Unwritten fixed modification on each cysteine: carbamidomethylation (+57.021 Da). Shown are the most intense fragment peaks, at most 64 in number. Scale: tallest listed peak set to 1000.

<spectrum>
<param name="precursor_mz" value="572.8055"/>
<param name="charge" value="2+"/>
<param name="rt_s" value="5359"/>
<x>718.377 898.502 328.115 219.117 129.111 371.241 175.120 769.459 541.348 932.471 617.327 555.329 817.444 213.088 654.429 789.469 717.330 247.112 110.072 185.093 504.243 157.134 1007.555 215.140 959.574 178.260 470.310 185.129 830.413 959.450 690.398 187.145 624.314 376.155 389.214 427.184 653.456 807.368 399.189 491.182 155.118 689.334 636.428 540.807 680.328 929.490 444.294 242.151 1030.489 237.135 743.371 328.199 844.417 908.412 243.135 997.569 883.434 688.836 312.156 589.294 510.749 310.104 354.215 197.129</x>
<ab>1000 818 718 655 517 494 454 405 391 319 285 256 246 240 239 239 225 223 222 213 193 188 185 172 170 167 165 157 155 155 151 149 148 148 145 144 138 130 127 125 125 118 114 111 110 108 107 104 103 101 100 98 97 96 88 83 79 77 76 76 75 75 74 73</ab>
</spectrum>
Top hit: M[+15.9949]VEDLAVPVR
Confidence: high, 99%
Precursor mass error: +0.6 ppm
Explained intensity: 33%
Bonds covered: 8 of 9
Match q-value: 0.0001
From protein: Pantothenate synthetase (panC, Q2JZU1)
Position in protein: 160-169
Taxon: Rhizobium etli
Residues the ladder does not order: P8-V9
Assignments:
ion	m/z
y8	898.50
a2	219.12
y3	371.24
y1	175.12
y7	769.46
y5	541.35
y6	654.43
b2	247.11
y4	470.31
b3	376.16
b4	491.18
p-CH4SO 2+	540.81
y9	997.57
b3-CH4SO	312.16
y3-NH3	354.22
Probable second peptide in the scan: DPDVTIDVDR/2 at m/z 572.78, with b2 213.09, b3 328.12, y3 389.21, b4 427.18, y4 504.24, y5 617.33, y6 718.38, y7 817.44, y8 932.47

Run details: Sample organism: Rhizobium etli CFN 42. Proteolysis: trypsin. Mass spectrometer LTQ, fragmentation HCD.